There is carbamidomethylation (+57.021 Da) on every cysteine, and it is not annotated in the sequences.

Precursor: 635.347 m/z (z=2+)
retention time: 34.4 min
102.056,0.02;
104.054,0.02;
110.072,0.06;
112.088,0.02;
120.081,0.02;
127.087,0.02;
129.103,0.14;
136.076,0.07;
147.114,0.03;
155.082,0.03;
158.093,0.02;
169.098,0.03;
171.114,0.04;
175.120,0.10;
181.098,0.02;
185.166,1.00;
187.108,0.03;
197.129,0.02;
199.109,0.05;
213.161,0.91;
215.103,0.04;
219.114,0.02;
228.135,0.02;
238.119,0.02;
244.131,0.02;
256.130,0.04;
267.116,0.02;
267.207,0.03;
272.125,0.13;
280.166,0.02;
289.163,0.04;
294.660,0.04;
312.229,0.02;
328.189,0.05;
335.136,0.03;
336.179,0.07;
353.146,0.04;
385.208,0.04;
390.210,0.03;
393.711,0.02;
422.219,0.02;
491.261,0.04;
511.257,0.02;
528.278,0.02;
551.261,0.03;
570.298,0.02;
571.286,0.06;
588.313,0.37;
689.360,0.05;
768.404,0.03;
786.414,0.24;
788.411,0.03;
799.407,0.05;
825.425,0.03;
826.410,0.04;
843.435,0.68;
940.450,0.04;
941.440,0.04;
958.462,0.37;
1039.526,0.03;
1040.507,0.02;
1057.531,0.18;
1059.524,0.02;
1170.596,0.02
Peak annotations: y1 +R = 175.120 | y2 +N = 289.163 | y3 +T = 390.210 | y4 +T = 491.261 | y5 +P = 588.313 | y6 +T = 689.360 | y7 +P = 786.414 | y7++ = 393.711 | y8 +G = 843.435 | y8++ = 422.219 | y9 +D = 958.462 | y10 +V = 1057.531 | b2 +VL = 213.161 | b3 +V = 312.229 | y1-NH3 = 158.093 | y5-H2O = 570.298 | y5-NH3 = 571.286 | y6-H2O++ = 336.179 | y7-H2O = 768.404 | y8-H2O = 825.425 | y8-NH3 = 826.410 | y9-H2O = 940.450 | y9-NH3 = 941.440 | y10-H2O = 1039.526 | y10-NH3 = 1040.507 | a2 = 185.166 | internal GP-CO = 127.087 | internal GP = 155.082 | internal PT-CO = 171.114 | internal PT-H2O = 181.098 | internal VD-CO = 187.108 | internal PT = 199.109 | internal VD = 215.103 | internal GPT-H2O = 238.119 | internal GPT = 256.130 | internal VDG = 272.125 | internal LVD = 328.189 | internal LVDG = 385.208 | imm. R-NH3 = 112.088
Potential peptides:
1) VLVDGPTPTTNR	very high, 99%
Modifications: none
Molecular formula: C54H92N16O19
Theoretical neutral mass: 1268.6725 Da
Intensity explained: 86%
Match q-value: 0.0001
Protein: Conserved hypopethical protein (KsCSTR_15790, Q1Q1P4)
Neutral mass: 1268.679 Da

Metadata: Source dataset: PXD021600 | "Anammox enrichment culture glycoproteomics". The study covers Candidatus Kuenenia stuttgartensis and Candidatus Brocadia sapporoensis. Recorded for this sample: material: enrichment culture biomass. The proteins were cleaved with trypsin. Fragment spectra were generated by HCD and measured on Q Exactive.